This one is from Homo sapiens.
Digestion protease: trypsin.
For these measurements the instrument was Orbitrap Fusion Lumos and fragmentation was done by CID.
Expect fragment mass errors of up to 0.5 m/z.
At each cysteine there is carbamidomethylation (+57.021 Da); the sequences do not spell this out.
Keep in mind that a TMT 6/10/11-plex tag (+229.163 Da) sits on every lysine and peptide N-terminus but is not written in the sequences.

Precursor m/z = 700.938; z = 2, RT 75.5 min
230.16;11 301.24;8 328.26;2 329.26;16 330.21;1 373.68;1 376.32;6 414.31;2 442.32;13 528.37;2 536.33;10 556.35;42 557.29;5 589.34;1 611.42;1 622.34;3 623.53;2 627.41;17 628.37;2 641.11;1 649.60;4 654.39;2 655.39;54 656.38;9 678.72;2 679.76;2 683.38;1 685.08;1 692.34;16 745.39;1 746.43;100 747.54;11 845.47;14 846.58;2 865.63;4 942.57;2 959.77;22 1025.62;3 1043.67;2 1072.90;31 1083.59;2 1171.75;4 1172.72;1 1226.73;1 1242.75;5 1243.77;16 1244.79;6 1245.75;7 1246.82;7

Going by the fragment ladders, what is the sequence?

From precursor m/z 700.938 and charge 2+, the neutral mass comes to 1399.861 Da.

Starting from water plus a proton (19.018), the y series reads from the C-terminus:
y1 376.32: +357.30 = K(+229.16)
y2 536.33: +160.01 = C(+57.02)
y3 649.60: +113.27 = L/I
y4 746.43: +96.83 = P
y5 845.47: +99.04 = V
y6 959.77: +114.30 = N
y7 1072.90: +113.13 = L/I
Interval from the last y ion to the full peptide (MH+): 327.97 = V with the terminal +229.16

b-ion ladder, read starting at the N-terminus, from a single proton (1.007):
b1 329.26: +328.25 = V with the terminal +229.16
b2 442.32: +113.06 = L/I
b3 556.35: +114.03 = N
b4 655.39: +99.04 = V
b6 865.63: +210.24 = possibly L/I + P (order not shown)
b7 1025.62: +159.99 = C(+57.02)
From the last b ion to the whole peptide (MH+ - H2O): 357.24 = K(+229.16)

The peptide that matches is VLNVPLCK, with a calculated mass of 1399.863 Da. The masses do not tell L from I, so that choice is not read from the ladders.

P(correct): 99%
Fragment ions: [(746.43, "y4"), (655.39, "b4"), (556.35, "b3"), (1072.90, "y7"), (959.77, "y6"), (627.41, "a4"), (329.26, "b1"), (845.47, "y5"), (442.32, "b2"), (747.54, "y4 M+1"), (536.33, "y2"), (656.38, "b4 M+1"), (301.24, "a1"), (376.32, "y1"), (557.29, "b3 M+1"), (865.63, "b6"), (649.60, "y3"), (1025.62, "b7"), (846.58, "y5 M+1"), (528.37, "a3"), (414.31, "a2")]